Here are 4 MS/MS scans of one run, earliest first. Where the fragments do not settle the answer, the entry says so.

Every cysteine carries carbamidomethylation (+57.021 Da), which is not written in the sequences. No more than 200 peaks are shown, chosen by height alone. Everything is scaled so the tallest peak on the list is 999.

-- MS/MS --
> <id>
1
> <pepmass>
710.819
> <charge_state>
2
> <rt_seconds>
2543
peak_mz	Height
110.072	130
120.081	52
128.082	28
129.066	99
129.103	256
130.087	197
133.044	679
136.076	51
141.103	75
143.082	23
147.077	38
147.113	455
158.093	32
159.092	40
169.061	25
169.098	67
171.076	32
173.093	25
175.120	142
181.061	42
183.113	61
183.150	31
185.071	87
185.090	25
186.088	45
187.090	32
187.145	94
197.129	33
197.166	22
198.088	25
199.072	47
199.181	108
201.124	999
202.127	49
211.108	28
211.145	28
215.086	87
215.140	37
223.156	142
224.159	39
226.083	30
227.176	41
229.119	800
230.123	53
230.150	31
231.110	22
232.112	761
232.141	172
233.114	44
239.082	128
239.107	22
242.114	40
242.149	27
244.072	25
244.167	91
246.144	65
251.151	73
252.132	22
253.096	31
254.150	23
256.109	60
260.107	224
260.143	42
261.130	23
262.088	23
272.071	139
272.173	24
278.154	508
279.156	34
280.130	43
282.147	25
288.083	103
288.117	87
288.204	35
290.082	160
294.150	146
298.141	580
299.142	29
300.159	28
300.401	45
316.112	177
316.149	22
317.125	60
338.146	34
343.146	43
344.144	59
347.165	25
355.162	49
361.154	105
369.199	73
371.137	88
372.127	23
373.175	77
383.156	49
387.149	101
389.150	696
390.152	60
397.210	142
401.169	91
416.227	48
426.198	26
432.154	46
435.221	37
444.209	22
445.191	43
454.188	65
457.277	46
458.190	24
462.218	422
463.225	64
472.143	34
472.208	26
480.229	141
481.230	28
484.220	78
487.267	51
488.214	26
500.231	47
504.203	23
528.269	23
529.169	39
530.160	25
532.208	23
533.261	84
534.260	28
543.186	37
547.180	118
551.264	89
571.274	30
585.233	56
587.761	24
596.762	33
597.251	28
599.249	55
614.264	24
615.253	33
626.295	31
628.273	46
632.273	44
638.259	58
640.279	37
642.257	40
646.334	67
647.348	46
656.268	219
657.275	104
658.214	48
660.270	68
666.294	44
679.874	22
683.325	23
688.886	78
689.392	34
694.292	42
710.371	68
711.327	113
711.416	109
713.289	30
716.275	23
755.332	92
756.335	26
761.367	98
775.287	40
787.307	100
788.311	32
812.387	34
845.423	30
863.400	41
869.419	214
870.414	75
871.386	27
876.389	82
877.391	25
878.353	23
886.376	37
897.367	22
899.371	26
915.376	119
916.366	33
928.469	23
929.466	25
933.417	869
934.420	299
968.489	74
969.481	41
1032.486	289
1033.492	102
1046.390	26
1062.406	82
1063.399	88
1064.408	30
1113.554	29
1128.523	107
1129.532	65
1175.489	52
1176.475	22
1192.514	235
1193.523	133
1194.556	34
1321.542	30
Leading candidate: no peptide assigned

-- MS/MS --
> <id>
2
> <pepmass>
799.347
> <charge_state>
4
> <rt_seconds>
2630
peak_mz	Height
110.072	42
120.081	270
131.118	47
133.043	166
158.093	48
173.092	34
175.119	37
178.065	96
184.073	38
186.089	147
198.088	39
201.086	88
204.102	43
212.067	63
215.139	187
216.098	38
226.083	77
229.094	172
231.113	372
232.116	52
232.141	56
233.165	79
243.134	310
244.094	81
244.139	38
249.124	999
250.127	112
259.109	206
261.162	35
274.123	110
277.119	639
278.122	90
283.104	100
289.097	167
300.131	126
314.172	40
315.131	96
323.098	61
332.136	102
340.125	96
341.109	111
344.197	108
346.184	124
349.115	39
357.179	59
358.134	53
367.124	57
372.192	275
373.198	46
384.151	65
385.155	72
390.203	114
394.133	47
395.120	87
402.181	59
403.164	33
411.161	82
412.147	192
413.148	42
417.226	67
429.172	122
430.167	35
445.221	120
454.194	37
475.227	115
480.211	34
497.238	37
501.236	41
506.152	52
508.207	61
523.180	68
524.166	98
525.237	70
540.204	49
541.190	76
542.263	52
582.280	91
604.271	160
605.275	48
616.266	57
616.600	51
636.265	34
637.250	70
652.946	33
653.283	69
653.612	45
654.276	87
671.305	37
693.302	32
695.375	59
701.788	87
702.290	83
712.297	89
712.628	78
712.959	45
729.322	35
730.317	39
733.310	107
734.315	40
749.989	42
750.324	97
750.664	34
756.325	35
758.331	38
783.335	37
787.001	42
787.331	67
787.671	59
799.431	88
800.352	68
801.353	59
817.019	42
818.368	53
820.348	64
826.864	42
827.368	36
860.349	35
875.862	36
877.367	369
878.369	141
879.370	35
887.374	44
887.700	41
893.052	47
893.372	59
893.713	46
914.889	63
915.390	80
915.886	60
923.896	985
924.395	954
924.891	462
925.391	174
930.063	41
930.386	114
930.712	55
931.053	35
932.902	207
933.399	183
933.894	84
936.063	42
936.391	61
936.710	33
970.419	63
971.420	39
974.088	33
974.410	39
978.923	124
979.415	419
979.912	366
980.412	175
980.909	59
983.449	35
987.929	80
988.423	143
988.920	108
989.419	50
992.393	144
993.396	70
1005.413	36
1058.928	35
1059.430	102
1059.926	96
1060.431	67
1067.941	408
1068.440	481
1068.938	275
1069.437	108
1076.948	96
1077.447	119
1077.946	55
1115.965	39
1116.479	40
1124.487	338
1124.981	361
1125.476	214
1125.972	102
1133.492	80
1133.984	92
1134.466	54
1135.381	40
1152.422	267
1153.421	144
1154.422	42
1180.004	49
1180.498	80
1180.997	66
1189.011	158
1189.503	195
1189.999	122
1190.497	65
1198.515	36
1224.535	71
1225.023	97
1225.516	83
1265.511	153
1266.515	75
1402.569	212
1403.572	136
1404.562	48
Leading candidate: EFLENNAELCQPD(-h2o)HIHICDGSEEENGR - 0.85
Modifications: dehydration on D13
Ions assigned: 110.072 -> immonium H | 120.081 -> immonium F | 133.043 -> immonium C(cam) | 158.093 -> y1-NH3 | 173.092 -> AE-CO internal | 175.119 -> y1 | 186.089 -> NA internal | 201.086 -> AE internal | 215.139 -> LE-CO internal | 216.098 -> EN-CO internal | 226.083 -> EN-H2O internal | 229.094 -> NN internal | 232.141 -> y2 | 233.165 -> FL-CO internal | 243.134 -> LE internal | 244.094 -> EN internal | 244.139 -> LE internal isotope | 249.124 -> a2 | 250.127 -> a2 isotope | 259.109 -> b2-H2O | 261.162 -> FL internal | 274.123 -> LC internal | 277.119 -> b2 | 278.122 -> b2 isotope | 289.097 -> CQ internal | 300.131 -> NNA internal | 314.172 -> AEL internal | 315.131 -> NAE internal | 332.136 -> PD(-h2o)H internal | 340.125 -> ENN-H2O internal | 346.184 -> y3 | 357.179 -> LEN internal | 358.134 -> ENN internal | 372.192 -> b3-H2O | 373.198 -> b3-H2O isotope | 385.155 -> ELC-H2O internal | 390.203 -> b3 | 402.181 -> LCQ internal | 403.164 -> ELC internal | 429.172 -> ENNA internal | 445.221 -> PD(-h2o)HI internal | 475.227 -> y4 | 501.236 -> b4-H2O | 582.280 -> PD(-h2o)HIH internal | 604.271 -> y5 | 605.275 -> y5 isotope | 616.266 -> y16+++ | 616.600 -> y16+++ isotope | 701.788 -> y12++ | 702.290 -> y12++ isotope | 712.297 -> y18+++ | 712.628 -> y18+++ isotope | 712.959 -> y18+++ 2nd isotope | 729.322 -> b6-H2O | 730.317 -> y25++++ | 733.310 -> y6 | 734.315 -> y6 isotope | 749.989 -> y19+++ | 750.324 -> y19+++ isotope | 750.664 -> y19+++ 2nd isotope | 758.331 -> y13++ | 818.368 -> b7 | 820.348 -> y7 | 826.864 -> y14++ | 827.368 -> y14++ isotope | 860.349 -> y8-NH3 | 877.367 -> y8 | 878.369 -> y8 isotope | 879.370 -> y8 2nd isotope | 914.889 -> y16-H2O++ | 915.390 -> y16-NH3++ | 915.886 -> y16-NH3++ isotope | 923.896 -> y16++ | 924.395 -> y16++ isotope | 924.891 -> y16++ 2nd isotope | 925.391 -> y16++ 3rd isotope | 930.386 -> b8-NH3 | 978.923 -> y17-H2O++ | 979.415 -> y17-NH3++ | 979.912 -> y17-NH3++ isotope | 980.412 -> y17-NH3++ 2nd isotope | 980.909 -> y17-NH3++ 3rd isotope | 987.929 -> y17++ | 988.423 -> b25+++ | 992.393 -> y9 | 993.396 -> y9 isotope | 1058.928 -> y18-H2O++ | 1059.430 -> y18-NH3++ | 1059.926 -> y18-NH3++ isotope | 1060.431 -> y18-NH3++ 2nd isotope | 1067.941 -> y18++ | 1068.440 -> y18++ isotope | 1068.938 -> y18++ 2nd isotope | 1069.437 -> y18++ 3rd isotope | 1115.965 -> y19-NH3++ | 1124.487 -> y19++ | 1124.981 -> y19++ isotope | 1125.476 -> y19++ 2nd isotope | 1125.972 -> y19++ 3rd isotope | 1152.422 -> y10 | 1153.421 -> y10 isotope | 1154.422 -> y10 2nd isotope | 1180.004 -> y20-H2O++ | 1180.498 -> y20-NH3++ | 1180.997 -> y20-NH3++ isotope | 1189.011 -> y20++ | 1189.503 -> y20++ isotope | 1189.999 -> y20++ 2nd isotope | 1190.497 -> y20++ 3rd isotope | 1224.535 -> y21++ | 1265.511 -> y11 | 1266.515 -> y11 isotope | 1402.569 -> y12 | 1403.572 -> y12 isotope

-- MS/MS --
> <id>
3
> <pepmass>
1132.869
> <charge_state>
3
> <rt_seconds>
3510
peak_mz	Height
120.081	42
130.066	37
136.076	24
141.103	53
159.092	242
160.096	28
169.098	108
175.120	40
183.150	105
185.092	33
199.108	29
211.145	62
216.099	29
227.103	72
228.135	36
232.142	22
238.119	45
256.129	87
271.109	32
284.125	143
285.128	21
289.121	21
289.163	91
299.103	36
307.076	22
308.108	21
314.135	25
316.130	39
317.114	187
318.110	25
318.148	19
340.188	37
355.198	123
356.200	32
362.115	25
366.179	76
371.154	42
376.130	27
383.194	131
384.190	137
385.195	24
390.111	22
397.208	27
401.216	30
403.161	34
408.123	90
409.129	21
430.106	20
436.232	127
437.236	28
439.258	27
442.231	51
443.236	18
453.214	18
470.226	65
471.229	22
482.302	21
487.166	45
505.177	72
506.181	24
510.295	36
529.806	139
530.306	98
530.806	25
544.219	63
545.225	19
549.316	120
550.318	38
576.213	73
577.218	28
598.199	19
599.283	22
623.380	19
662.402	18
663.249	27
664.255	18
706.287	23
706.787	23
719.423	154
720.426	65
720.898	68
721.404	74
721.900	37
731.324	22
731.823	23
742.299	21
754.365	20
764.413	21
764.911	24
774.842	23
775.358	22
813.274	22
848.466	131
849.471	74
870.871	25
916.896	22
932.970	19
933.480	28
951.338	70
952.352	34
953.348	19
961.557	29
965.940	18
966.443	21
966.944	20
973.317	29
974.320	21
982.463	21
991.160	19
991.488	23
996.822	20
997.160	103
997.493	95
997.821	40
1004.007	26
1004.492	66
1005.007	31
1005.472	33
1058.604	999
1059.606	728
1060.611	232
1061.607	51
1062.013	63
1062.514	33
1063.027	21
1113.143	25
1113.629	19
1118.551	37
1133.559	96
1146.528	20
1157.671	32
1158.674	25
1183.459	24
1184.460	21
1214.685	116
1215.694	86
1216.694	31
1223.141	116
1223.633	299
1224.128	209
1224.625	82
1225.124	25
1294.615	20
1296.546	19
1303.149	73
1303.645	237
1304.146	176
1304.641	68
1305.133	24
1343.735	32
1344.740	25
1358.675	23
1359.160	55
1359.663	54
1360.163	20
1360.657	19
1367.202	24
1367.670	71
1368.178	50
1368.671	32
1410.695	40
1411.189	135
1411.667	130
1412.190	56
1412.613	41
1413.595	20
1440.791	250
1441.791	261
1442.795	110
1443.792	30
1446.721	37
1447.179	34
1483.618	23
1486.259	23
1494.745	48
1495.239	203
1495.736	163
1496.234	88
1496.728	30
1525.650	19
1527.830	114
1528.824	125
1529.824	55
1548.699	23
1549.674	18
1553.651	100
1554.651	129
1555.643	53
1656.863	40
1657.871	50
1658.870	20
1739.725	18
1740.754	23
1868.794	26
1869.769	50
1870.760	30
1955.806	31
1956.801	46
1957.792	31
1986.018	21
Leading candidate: FCTPASQCPIIDAAWESPEGVPIEGIIFGGR + a sodium ion in place of a proton (+21.982 Da) (site open) - 0.90
Ions assigned: 120.081 -> immonium F | 141.103 -> PA-CO internal | 159.092 -> immonium W | 160.096 -> immonium W isotope | 169.098 -> PA internal | 175.120 -> y1 | 183.150 -> PI-CO internal | 185.092 -> SP internal | 199.108 -> TP internal | 211.145 -> PI internal | 216.099 -> SQ internal | 227.103 -> PE internal | 232.142 -> y2 | 238.119 -> PAS-H2O internal | 256.129 -> PAS internal | 284.125 -> PEG internal | 285.128 -> PEG internal isotope | 289.163 -> y3 | 308.108 -> b2 | 314.135 -> ESP internal | 316.130 -> WE internal | 340.188 -> PIE internal | 376.130 -> SQC internal | 383.194 -> PEGV internal | 384.190 -> PASQ internal | 385.195 -> PASQ internal isotope | 397.208 -> PIEG internal | 403.161 -> WES internal | 436.232 -> y4 | 437.236 -> y4 isotope | 439.258 -> VPIE internal | 510.295 -> PIEGI internal | 529.806 -> y10++ | 530.306 -> y10++ isotope | 530.806 -> y10++ 2nd isotope | 544.219 -> PASQC internal | 545.225 -> PASQC internal isotope | 549.316 -> y5 | 550.318 -> y5 isotope | 623.380 -> PIEGII internal | 662.402 -> y6 | 719.423 -> y7 | 720.426 -> y7 isotope | 720.898 -> y14++ | 721.404 -> y14++ isotope | 721.900 -> y14++ 2nd isotope | 764.413 -> y15++ | 764.911 -> y15++ isotope | 848.466 -> y8 | 849.471 -> y8 isotope | 961.557 -> y9 | 996.822 -> y28+++ | 1058.604 -> y10 | 1059.606 -> y10 isotope | 1060.611 -> y10 2nd isotope | 1061.607 -> y10 3rd isotope | 1157.671 -> y11 | 1158.674 -> y11 isotope | 1214.685 -> y12 | 1215.694 -> y12 isotope | 1216.694 -> y12 2nd isotope | 1223.141 -> y23++ | 1223.633 -> y23++ isotope | 1224.128 -> y23++ 2nd isotope | 1224.625 -> y23++ 3rd isotope | 1294.615 -> y24-NH3++ | 1303.149 -> y24++ | 1343.735 -> y13 | 1344.740 -> y13 isotope | 1358.675 -> y25-NH3++ | 1410.695 -> y26++ | 1412.613 -> b12 | 1440.791 -> y14 | 1441.791 -> y14 isotope | 1442.795 -> y14 2nd isotope | 1443.792 -> y14 3rd isotope | 1483.618 -> b13 | 1494.745 -> y28++ | 1527.830 -> y15 | 1528.824 -> y15 isotope | 1529.824 -> y15 2nd isotope | 1656.863 -> y16 | 1657.871 -> y16 isotope | 1658.870 -> y16 2nd isotope | 1740.754 -> b15

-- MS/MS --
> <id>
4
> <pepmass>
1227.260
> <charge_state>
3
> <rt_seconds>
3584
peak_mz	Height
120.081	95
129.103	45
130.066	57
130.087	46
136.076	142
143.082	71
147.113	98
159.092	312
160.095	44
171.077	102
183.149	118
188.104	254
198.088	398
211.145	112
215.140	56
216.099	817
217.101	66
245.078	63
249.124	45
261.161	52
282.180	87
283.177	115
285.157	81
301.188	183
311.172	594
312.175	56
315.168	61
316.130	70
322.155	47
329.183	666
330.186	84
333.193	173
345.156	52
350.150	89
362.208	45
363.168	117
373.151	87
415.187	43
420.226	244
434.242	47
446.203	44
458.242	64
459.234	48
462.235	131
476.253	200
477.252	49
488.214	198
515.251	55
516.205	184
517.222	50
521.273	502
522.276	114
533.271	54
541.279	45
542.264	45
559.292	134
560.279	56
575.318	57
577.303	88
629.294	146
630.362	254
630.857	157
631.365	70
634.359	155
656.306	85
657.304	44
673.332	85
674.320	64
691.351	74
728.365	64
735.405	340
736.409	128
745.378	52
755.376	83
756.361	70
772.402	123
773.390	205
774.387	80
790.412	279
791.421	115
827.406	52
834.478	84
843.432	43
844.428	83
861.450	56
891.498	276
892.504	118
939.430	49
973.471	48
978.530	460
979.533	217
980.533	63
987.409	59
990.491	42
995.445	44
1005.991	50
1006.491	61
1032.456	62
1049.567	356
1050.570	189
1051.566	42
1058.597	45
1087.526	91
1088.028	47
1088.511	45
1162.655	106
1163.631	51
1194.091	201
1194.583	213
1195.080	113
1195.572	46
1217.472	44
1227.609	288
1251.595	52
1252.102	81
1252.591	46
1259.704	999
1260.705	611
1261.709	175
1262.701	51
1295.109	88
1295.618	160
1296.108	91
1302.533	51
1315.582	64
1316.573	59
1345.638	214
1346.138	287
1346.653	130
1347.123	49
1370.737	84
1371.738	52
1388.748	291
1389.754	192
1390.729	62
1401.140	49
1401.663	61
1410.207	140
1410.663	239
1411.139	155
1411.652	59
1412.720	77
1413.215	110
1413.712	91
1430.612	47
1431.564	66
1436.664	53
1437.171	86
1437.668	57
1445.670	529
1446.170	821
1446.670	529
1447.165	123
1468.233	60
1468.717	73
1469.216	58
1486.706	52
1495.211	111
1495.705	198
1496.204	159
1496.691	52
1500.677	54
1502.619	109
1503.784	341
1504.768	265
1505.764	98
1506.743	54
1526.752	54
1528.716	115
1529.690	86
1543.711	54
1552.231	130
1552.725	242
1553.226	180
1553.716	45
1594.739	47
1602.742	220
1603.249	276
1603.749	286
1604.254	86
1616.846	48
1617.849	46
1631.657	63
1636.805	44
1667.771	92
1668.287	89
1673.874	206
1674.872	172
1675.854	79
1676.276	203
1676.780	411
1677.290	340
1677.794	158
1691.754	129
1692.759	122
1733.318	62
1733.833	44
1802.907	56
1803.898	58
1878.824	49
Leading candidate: NTIFTNVAETSDGGVYWEGIDEPLASGVTITSWK with a sodium ion in place of a proton (+21.982 Da) (unlocalised) - 0.90
Ions assigned: 120.081 -> immonium F | 129.103 -> y1-H2O | 130.087 -> y1-NH3 | 136.076 -> immonium Y | 147.113 -> y1 | 159.092 -> immonium W | 160.095 -> immonium W isotope | 183.149 -> PL-CO internal | 188.104 -> a2 | 198.088 -> b2-H2O | 211.145 -> PL internal | 215.140 -> TI internal | 216.099 -> b2 | 217.101 -> b2 isotope | 245.078 -> DE internal | 249.124 -> FT internal | 261.161 -> IF internal | 282.180 -> PLA internal | 285.157 -> NVA internal | 301.188 -> a3 | 311.172 -> b3-H2O | 312.175 -> b3-H2O isotope | 315.168 -> TNV internal | 316.130 -> WE internal | 322.155 -> YW-CO internal | 329.183 -> b3 | 330.186 -> b3 isotope | 333.193 -> y2 | 345.156 -> FTN-H2O internal | 350.150 -> YW internal | 362.208 -> TIF internal | 363.168 -> FTN internal | 373.151 -> WEG internal | 415.187 -> EGID internal | 420.226 -> y3 | 458.242 -> b4-H2O | 462.235 -> FTNV internal | 476.253 -> b4 | 477.252 -> b4 isotope | 521.273 -> y4 | 522.276 -> y4 isotope | 559.292 -> b5-H2O | 560.279 -> b5-NH3 | 577.303 -> b5 | 630.362 -> y12++ | 634.359 -> y5 | 673.332 -> b6-H2O | 674.320 -> b6-NH3 | 691.351 -> b6 | 735.405 -> y6 | 736.409 -> y6 isotope | 772.402 -> b7-H2O | 773.390 -> b7-NH3 | 774.387 -> b7-NH3 isotope | 790.412 -> b7 | 791.421 -> b7 isotope | 834.478 -> y7 | 843.432 -> b8-H2O | 844.428 -> b8-NH3 | 861.450 -> b8 | 891.498 -> y8 | 892.504 -> y8 isotope | 973.471 -> b9-NH3 | 978.530 -> y9 | 979.533 -> y9 isotope | 980.533 -> y9 2nd isotope | 990.491 -> b9 | 1049.567 -> y10 | 1050.570 -> y10 isotope | 1051.566 -> y10 2nd isotope | 1162.655 -> y11 | 1251.595 -> y23++ | 1252.102 -> y23++ isotope | 1259.704 -> y12 | 1260.705 -> y12 isotope | 1261.709 -> y12 2nd isotope | 1262.701 -> y12 3rd isotope | 1295.109 -> y24++ | 1295.618 -> y24++ isotope | 1315.582 -> b12 | 1316.573 -> b12 isotope | 1345.638 -> y25++ | 1346.138 -> y25++ isotope | 1370.737 -> y13-H2O | 1371.738 -> y13-H2O isotope | 1388.748 -> y13 | 1389.754 -> y13 isotope | 1401.140 -> y26-H2O++ | 1401.663 -> y26-NH3++ | 1436.664 -> y27-H2O++ | 1437.171 -> y27-H2O++ isotope | 1437.668 -> y27-H2O++ 2nd isotope | 1445.670 -> y27++ | 1446.170 -> y27++ isotope | 1446.670 -> y27++ 2nd isotope | 1447.165 -> y27++ 3rd isotope | 1486.706 -> y28-NH3++ | 1495.211 -> y28++ | 1495.705 -> y28++ isotope | 1496.204 -> y28++ 2nd isotope | 1503.784 -> y14 | 1543.711 -> y29-NH3++ | 1552.231 -> y29++ | 1552.725 -> y29++ isotope | 1553.226 -> y29++ 2nd isotope | 1553.716 -> y29++ 3rd isotope | 1602.742 -> y30++ | 1603.249 -> y30++ isotope | 1603.749 -> y30++ 2nd isotope | 1604.254 -> y30++ 3rd isotope | 1616.846 -> y15 | 1617.849 -> y15 isotope | 1667.771 -> y31-NH3++ | 1673.874 -> y16 | 1674.872 -> y16 isotope | 1676.276 -> y31++ | 1676.780 -> y31++ isotope | 1677.290 -> y31++ 2nd isotope | 1677.794 -> y31++ 3rd isotope | 1691.754 -> b16 | 1692.759 -> b16 isotope | 1802.907 -> y17 | 1803.898 -> y17 isotope

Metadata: Sample organism: Homo sapiens. Cleavage enzyme: trypsin. For these measurements the instrument was Q Exactive and fragmentation was done by HCD.